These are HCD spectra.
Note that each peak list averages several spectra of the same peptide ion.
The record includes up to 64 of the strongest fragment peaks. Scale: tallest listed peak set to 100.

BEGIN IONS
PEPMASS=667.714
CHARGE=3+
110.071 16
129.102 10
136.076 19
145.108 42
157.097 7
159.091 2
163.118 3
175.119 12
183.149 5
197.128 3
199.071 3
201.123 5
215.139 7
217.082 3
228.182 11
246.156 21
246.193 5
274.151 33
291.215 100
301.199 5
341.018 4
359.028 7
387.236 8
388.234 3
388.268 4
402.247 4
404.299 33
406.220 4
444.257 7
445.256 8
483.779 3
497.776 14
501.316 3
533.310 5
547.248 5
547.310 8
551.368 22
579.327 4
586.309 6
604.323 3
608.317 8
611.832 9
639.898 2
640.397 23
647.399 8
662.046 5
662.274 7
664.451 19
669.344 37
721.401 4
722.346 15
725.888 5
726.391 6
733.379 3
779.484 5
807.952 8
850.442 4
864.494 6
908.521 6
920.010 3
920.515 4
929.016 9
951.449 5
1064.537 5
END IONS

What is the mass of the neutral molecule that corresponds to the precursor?
It is 2000.120 Da, since (m/z − 1.00728) × 3 gives that value.

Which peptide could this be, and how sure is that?
(+144.10)-EIGYDK(+144.10)VEDIFIK(+144.10)
Estimated probability: 99%
Alternative assignments: none in contention

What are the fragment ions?
291.215 is y1+ | 404.299 is y2+ | 551.368 is y3+ | 664.451 is y4+ | 779.484 is y5+ | 908.521 is y6+ | 640.397 is y8++ | 807.952 is y11++ | 864.494 is y12++ | 274.151 is b1+ | 387.236 is b2+ | 444.257 is b3+ | 722.346 is b5+ | 497.776 is b6++ | 547.310 is b7++ | 611.832 is b8++ | 669.344 is b9++ | 725.888 is b10++ | 246.156 is a1+ | 388.234 is internal-DK(+144.10) | 501.316 is internal-K(+144.10)VE | 608.317 is internal-GYDK(+144.10) | 136.076 is immonium Y | 145.108 is whole tag | 726.391 is b10++ M+1